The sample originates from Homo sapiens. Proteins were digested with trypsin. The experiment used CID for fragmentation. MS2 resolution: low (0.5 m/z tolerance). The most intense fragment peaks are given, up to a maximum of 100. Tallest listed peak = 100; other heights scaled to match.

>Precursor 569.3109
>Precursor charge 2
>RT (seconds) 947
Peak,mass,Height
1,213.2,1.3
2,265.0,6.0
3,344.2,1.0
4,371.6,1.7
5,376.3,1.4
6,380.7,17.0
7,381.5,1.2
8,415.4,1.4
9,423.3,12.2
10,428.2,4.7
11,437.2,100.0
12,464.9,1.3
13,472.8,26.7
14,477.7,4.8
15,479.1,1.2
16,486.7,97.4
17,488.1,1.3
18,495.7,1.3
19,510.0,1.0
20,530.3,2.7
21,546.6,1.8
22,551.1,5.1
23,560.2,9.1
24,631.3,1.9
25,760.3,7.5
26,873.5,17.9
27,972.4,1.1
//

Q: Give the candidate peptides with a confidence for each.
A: [TMT6plex]-YHTEIVF (almost certain, 98%)

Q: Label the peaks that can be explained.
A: [(437.2, "b5^2"), (486.7, "b6^2"), (873.5, "b5"), (380.7, "b4^2"), (560.2, "precursor-H2O^2"), (760.3, "b4"), (265.0, "y2"), (477.7, "b6-H2O^2"), (428.2, "b5-H2O^2"), (530.3, "b2")]